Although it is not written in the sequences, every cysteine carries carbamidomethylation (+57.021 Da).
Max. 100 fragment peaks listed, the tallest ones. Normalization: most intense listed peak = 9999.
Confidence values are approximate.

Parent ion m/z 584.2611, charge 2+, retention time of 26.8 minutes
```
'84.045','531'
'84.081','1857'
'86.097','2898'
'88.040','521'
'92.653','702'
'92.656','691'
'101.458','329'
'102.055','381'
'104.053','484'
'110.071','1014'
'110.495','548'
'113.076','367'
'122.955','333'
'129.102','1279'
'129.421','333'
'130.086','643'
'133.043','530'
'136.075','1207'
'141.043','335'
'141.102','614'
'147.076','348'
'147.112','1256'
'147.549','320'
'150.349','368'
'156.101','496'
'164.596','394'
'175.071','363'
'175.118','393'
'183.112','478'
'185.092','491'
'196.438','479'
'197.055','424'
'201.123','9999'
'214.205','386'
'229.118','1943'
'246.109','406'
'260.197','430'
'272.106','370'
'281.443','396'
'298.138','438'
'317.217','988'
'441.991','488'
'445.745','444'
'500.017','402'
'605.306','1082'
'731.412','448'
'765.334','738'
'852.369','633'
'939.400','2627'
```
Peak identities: 147.112 (y1 +K) | 260.197 (y2 +I) | 317.217 (y3 +G) | 605.306 (y5 +CQ) | 765.334 (y6 +C) | 852.369 (y7 +S) | 939.400 (y8 +S) | 229.118 (b2 +DI) | 129.102 (y1-H2O) | 130.086 (y1-NH3) | 298.138 (b3-H2O) | 88.040 (a1) | 201.123 (a2) | 147.076 (int(SS-CO)) | 175.071 (int(SS)) | 84.045 (Imm-Q-NH3) | 84.081 (Imm-K-NH3) | 86.097 (Imm-L/I) | 133.043 (Imm-C(cam))
What it could be:
  DISSCCQGIK (99%)
Elemental formula: C45H78N14O18S2; Calculated monoisotopic mass: 1166.5060 Da; Bonds covered: 7 of 9; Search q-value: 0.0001; From protein: TBC1 domain family member 4 (TBC1D4, A0A671USU1); Taxon: Sparus aurata; Neutral mass: 1166.508 Da; Order not fixed by the main ion series: D1-I2, C6-Q7

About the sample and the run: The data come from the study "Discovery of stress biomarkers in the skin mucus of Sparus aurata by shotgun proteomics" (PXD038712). Sample species: Sparus aurata. Recorded for this sample: material: skin mucus; treatment: hypoxia. Protease for the digest: trypsin. Spectrometer: Q Exactive.